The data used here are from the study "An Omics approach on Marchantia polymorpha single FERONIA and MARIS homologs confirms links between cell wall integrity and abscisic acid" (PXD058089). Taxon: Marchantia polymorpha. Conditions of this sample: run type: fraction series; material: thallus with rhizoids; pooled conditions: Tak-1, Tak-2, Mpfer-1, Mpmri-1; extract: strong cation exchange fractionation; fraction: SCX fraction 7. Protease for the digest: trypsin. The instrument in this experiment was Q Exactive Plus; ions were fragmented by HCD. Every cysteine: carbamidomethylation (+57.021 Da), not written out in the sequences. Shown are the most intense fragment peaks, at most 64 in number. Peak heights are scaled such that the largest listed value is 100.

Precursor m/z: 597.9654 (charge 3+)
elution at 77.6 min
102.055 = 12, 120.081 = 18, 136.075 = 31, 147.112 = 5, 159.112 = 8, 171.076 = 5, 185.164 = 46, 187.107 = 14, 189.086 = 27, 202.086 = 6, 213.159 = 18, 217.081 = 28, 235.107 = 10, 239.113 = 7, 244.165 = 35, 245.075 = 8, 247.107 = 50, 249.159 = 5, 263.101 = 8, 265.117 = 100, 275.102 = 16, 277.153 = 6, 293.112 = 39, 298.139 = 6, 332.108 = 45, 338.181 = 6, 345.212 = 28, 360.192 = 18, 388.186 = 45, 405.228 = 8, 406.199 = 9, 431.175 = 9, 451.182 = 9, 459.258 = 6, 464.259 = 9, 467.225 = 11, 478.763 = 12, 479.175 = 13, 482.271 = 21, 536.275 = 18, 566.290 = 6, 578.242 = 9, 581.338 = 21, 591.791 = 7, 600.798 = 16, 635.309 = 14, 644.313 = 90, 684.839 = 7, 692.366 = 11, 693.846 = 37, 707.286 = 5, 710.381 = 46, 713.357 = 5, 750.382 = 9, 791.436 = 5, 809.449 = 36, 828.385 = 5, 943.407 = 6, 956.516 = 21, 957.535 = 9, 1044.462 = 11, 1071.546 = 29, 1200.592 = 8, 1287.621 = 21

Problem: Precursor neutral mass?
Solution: Neutral mass: 1790.874 Da; formula: (m/z − 1.00728) × 3.

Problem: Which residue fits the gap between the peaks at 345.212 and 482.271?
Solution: The step is 137.059; histidine (H) has residue mass 137.059 and matches it.

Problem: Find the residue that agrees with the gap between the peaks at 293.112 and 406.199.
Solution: The match is leucine or isoleucine (L/I): gap 113.087, residue mass 113.084.

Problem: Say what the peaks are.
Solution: 147.112 [y1]; 244.165 [y2]; 345.212 [y3]; 482.271 [y4]; 581.338 [y5]; 710.381 [y6]; 809.449 [y7]; 405.228 [y7++]; 956.516 [y8]; 478.763 [y8++]; 1071.546 [y9]; 536.275 [y9++]; 1200.592 [y10]; 600.798 [y10++]; 1287.621 [y11]; 644.313 [y11++]; 693.846 [y12++]; 750.382 [y13++]; 293.112 [b2]; 406.199 [b3]; 464.259 [y4-H2O]; 692.366 [y6-H2O]; 791.436 [y7-H2O]; 591.791 [y10-H2O++]; 635.309 [y11-H2O++]; 684.839 [y12-H2O++]; 275.102 [b2-H2O]; 388.186 [b3-H2O]; 102.055 [a1]; 265.117 [a2]; 159.112 [internal VS-CO]; 185.164 [internal LV-CO]; 187.107 [internal VS]; 189.086 [internal SE-CO]; 213.159 [internal LV]; 217.081 [internal SE]; 235.107 [internal DF-CO]; 239.113 [internal HT]; 245.075 [internal ED]; 249.159 [internal YL-CO]; 263.101 [internal DF]; 277.153 [internal YL]; 332.108 [internal SED]; 338.181 [internal VHT]; 431.175 [internal VSED]; 467.225 [internal EVHT]; 479.175 [internal SEDF]; 120.081 [imm(F)]; 136.075 [imm(Y)]

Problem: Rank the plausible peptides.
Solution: EYLVSEDFVEVHTPK
Confidence: very high